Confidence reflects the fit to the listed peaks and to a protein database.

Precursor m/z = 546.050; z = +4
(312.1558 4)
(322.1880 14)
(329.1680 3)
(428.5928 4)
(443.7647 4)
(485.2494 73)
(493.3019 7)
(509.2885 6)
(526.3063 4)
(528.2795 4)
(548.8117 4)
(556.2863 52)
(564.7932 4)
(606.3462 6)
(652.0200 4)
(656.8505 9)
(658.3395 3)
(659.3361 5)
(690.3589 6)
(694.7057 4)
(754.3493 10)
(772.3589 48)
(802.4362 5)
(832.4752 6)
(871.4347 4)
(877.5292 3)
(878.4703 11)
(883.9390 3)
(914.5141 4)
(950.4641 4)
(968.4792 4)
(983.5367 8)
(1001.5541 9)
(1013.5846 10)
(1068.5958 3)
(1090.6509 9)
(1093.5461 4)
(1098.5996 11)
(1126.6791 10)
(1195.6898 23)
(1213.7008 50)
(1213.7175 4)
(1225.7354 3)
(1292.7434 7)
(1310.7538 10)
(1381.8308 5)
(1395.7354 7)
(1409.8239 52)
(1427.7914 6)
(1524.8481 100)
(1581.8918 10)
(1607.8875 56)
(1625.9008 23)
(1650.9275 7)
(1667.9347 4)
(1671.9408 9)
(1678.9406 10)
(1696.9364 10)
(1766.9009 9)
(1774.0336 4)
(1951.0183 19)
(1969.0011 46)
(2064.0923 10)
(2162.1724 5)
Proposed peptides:
1) VLAIHK[hydroxyisobutyryl]QHLSPVDTAYFR - strong
PTMs: hydroxyisobutyrylation on K6
Formula: C101H157N27O27
Theoretical neutral mass: 2180.1742 Da
Matched intensity: 70%
Backbone bonds with an ion: 10 of 17
Source protein: Alanine--glyoxylate aminotransferase 2, mitochondrial (Agxt2, Q3UEG6)
Location: 65-82
Assigned peaks:
y(2) +FR: 322.1880
y(3) +Y: 485.2494
y(4) +A: 556.2863
y(5)++ +T: 329.1680
y(6) +D: 772.3589
y(7) +V: 871.4347
y(8) +P: 968.4792
y(17)+++: 694.7057
b(8): 1013.5846
b(9) +L: 1126.6791
b(10) +S: 1213.7008
b(11) +P: 1310.7538
b(12) +V: 1409.8239
b(13) +D: 1524.8481
b(14) +T: 1625.9008
b(15) +A: 1696.9364
y(6)-H2O: 754.3493
y(8)-H2O: 950.4641
y(14)-H2O: 1766.9009
y(16)-H2O: 1951.0183
y(17)-H2O: 2064.0923
b(10)-H2O: 1195.6898
b(11)-H2O: 1292.7434
b(14)-H2O: 1607.8875
a(12): 1381.8308
internal-PVD: 312.1558

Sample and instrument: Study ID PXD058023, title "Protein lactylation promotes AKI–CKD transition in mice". organism=Mus musculus. Experimental condition: material: kidney. The digesting enzyme was trypsin. Analysis was carried out on timsTOF Pro. Fragment m/z values are singly charged equivalents where a charge could be assigned, and as recorded otherwise.